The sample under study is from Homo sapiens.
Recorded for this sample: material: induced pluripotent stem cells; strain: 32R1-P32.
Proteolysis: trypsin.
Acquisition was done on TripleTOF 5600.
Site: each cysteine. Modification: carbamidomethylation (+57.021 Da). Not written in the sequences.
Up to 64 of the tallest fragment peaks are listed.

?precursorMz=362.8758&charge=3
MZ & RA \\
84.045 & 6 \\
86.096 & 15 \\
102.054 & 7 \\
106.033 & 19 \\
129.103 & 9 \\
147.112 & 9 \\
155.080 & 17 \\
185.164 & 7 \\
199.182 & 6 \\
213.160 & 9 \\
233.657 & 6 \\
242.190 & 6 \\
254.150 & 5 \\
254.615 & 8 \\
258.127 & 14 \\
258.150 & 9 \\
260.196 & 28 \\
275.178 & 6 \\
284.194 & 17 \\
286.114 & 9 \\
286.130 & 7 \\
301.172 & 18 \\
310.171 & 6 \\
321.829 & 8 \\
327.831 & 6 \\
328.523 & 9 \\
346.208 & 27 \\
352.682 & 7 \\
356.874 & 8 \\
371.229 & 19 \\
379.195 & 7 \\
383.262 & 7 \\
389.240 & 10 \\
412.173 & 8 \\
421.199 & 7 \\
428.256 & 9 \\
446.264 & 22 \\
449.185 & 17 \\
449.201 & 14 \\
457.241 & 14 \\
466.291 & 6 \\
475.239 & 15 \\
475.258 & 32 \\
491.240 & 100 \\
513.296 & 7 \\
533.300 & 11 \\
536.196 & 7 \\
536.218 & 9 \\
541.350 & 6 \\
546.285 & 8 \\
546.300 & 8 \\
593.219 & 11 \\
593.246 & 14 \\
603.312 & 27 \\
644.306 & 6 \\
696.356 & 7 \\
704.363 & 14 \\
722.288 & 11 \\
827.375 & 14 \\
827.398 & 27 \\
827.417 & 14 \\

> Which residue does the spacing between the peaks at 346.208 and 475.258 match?
Difference 129.050, in line with glutamate (E) (residue mass 129.043).

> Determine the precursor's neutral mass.
It comes to 1085.606 Da, via (m/z − 1.00728) × 3.

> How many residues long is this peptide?
11 amino acid residues.

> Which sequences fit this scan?
IVAVTGAEAQK (99%)

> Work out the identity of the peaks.
84.045 = Imm-E-H2O, 86.096 = Imm-L/I, 102.054 = Imm-E, 129.103 = y1-H2O, 147.112 = y1, 185.164 = a2, 213.160 = b2, 258.150 = y2-NH3, 284.194 = b3, 346.208 = y3, 352.682 = y7²⁺, 356.874 = precursor-H2O³⁺, 371.229 = int(VAVT), 383.262 = b4, 457.241 = y4-H2O, 475.258 = y4, 546.285 = y5, 603.312 = y6, 704.363 = y7

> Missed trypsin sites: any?
There are none.